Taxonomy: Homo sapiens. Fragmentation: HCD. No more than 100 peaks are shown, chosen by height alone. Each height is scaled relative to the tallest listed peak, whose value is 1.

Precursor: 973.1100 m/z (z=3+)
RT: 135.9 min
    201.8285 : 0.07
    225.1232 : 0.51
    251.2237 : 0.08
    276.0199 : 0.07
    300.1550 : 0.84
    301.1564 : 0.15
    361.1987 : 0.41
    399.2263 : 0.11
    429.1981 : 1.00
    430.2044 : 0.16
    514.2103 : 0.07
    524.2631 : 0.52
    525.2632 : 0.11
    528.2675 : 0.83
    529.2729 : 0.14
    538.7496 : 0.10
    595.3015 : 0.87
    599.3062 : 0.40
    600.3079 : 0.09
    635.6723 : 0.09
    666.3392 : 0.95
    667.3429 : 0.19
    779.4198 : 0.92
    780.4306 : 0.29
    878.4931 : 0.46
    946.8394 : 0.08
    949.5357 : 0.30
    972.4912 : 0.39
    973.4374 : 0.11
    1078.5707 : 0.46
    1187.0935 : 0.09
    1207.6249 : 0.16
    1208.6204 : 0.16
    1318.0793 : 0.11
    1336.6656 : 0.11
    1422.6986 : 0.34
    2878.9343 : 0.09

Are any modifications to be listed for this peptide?
Yes. Mods: acetylation on the N-terminus, carbamidomethylation on C7 and carbamidomethylation on C13.

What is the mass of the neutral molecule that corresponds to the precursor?
Evaluating 3 × (m/z − 1.00728) gives 2916.308 Da.

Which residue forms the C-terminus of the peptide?
R = arginine.

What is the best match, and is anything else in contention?
(ac)-SLGEVAC(cam)GYADGC(cam)LSQEEAVLAAYWR [0.99]

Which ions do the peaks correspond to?
225.12 b_2-H2O
300.16 b_3
301.16 b_3 13C
361.20 y_2
399.23 internal LGEV
429.20 b_4
430.20 b_4 13C
524.26 y_3
525.26 y_3 13C
528.27 b_5
529.27 b_5 13C
595.30 y_4
599.31 b_6
600.31 b_6 13C
666.34 y_5
667.34 y_5 13C
779.42 y_6
878.49 y_7
949.54 y_8
1078.57 y_9
1207.62 y_10
1208.62 y_10 13C
1422.70 y_12

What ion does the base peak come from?
The ion b_4 gives the peak at m/z 429.1981; it corresponds to the first 4 residues (SLGE), charge 1+.

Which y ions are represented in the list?
y2, y3, y4, y5, y6, y7, y8, y9, y10 and y12.

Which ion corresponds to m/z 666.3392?
The signal at m/z 666.3392 is annotated y_5: the last 5 residues (AAYWR), charge 1+.

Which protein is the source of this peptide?
Fatty acid synthase (FASN, P49327), residues 581 to 606.